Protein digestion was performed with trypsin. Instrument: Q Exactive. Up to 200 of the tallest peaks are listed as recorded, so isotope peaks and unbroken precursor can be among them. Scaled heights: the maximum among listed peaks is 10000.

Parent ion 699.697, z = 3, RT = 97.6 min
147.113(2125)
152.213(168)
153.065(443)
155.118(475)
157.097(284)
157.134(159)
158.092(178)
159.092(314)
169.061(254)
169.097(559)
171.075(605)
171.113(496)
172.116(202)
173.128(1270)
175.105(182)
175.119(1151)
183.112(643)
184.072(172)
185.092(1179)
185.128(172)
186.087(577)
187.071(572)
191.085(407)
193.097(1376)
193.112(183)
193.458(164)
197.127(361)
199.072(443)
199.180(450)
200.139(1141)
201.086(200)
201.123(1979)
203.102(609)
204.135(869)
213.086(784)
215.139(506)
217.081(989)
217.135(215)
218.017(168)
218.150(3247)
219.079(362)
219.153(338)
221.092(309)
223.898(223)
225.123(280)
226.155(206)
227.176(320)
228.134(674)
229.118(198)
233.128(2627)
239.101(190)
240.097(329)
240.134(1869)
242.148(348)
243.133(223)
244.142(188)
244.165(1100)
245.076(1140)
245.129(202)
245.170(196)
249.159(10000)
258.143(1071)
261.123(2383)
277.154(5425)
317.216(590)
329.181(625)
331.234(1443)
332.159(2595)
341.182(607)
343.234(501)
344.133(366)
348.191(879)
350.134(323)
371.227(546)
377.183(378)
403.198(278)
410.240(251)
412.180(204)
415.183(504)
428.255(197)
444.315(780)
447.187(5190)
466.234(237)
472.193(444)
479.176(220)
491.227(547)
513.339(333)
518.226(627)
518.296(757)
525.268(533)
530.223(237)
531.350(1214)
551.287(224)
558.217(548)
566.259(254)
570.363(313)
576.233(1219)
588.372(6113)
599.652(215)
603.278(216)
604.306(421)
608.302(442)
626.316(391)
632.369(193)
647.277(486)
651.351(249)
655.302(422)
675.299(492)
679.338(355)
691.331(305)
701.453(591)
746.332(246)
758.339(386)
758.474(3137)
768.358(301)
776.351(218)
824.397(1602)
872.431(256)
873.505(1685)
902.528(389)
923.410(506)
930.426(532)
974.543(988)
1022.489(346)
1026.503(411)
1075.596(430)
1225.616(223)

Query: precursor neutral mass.
Evaluating 3 × (m/z − 1.00728) gives 2096.069 Da.

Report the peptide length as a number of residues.
It contains 20 residues.

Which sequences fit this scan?
YIAPYADEVTTDGLGSLIAK 0.99

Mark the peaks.
147.113,y_1
157.134,internal-IA-28
169.097,internal-AP
171.113,internal-GL
175.105,internal-TT-28
185.092,internal-TT-18
185.128,internal-IA
187.071,internal-AD
199.072,internal-TD-18
199.180,internal-LI-28
200.139,y_2-18
201.123,y_2-17
203.102,internal-TT
217.081,internal-TD
218.150,y_2
219.153,y_2+i
227.176,internal-LI
228.134,internal-GLG
229.118,internal-EV
233.128,internal-PY-28
240.134,internal-LGS-18
245.076,internal-DE
249.159,a_2
258.143,internal-LGS
261.123,internal-PY
277.154,b_2
331.234,y_3
332.159,internal-APY
348.191,b_3
350.134,internal-YAD
371.227,y_8-17^2
403.198,internal-APYA
415.183,internal-ADEV
428.255,y_9-18^2
444.315,y_4
447.187,internal-PYAD
479.176,internal-YADE
513.339,y_5-18
531.350,y_5
570.363,y_6-18
588.372,y_6
608.302,b_5
651.351,a_6
675.299,internal-PYADEV
679.338,b_6
701.453,y_7
758.474,y_8
776.351,b_7-18
873.505,y_9
923.410,b_8
974.543,y_10
1022.489,b_9
1075.596,y_11

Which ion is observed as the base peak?
m/z 249.159: a_2, the first 2 residues (YI), charge 1+, minus CO.

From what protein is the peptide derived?
Putative aminopeptidase ysdC (BG04_1737, A0A0B6ANR8), residues 34 to 53.

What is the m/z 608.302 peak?
That peak, m/z 608.302, is b_5: the first 5 residues (YIAPY), charge 1+.